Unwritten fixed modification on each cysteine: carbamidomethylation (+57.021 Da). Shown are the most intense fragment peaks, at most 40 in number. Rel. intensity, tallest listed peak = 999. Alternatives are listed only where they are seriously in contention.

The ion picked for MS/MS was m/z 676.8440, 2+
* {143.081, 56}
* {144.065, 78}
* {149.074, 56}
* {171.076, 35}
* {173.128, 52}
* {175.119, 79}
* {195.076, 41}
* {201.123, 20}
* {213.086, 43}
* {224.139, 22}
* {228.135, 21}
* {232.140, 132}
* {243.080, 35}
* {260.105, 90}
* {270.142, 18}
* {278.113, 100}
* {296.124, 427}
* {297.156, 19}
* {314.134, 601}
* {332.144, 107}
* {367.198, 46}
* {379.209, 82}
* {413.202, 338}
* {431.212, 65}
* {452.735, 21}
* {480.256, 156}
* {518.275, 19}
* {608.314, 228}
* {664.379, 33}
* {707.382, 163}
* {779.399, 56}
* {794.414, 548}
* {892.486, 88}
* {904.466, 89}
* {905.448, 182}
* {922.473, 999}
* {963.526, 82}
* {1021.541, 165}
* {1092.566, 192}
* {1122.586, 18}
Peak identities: {"175.119": "y1", "232.140": "y2", "379.209": "y3", "480.256": "y4", "608.314": "y5", "707.382": "y6", "794.414": "y7", "922.473": "y8", "1021.541": "y9", "1122.586": "y10", "144.065": "b1", "332.144": "b3", "431.212": "b4", "904.466": "y8-18", "905.448": "y8-17", "452.735": "y8-18^2+", "213.086": "b2-18", "314.134": "b3-18", "413.202": "b4-18", "173.128": "int TV-28", "201.123": "int TV", "228.135": "int VQ"}
Peptide matches: {"(ac)-TSTVQSVQTFGR": 0.99}
Mods: acetylation on the N-terminus
Chemical formula: C57H93N17O21
Mass error: +0.2 ppm
Bond coverage: 11 of 11
Precursor neutral mass: 1351.673 Da
Order not shown by the fragments: none

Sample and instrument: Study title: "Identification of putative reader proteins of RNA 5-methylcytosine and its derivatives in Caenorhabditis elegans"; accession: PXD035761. The biological source of the sample is Caenorhabditis elegans. The digesting enzyme was trypsin. The instrument in this experiment was Q Exactive. Multiply charged fragments may be listed at their singly charged m/z, since the data were charge-deconvoluted.